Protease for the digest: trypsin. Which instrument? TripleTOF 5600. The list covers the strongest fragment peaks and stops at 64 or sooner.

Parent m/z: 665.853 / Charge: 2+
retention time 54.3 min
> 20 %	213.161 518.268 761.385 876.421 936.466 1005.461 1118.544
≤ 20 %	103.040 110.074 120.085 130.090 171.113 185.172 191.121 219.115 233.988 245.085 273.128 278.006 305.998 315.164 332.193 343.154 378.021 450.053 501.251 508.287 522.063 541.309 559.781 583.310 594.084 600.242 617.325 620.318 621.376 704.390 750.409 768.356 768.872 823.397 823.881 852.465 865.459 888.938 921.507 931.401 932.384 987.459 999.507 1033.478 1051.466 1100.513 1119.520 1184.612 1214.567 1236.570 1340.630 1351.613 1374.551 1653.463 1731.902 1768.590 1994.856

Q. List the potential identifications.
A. LVLEDGSVWNAK
Match probability: 99%

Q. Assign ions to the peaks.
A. 1118.54 -> y10, 876.42 -> y8, 1005.46 -> y9, 213.16 -> b2, 518.27 -> y4, 761.39 -> y7, 559.78 -> y10++, 332.19 -> y3, 501.25 -> y4-NH3, 987.46 -> y9-H2O, 315.16 -> y3-NH3, 1184.61 -> b11, 999.51 -> b9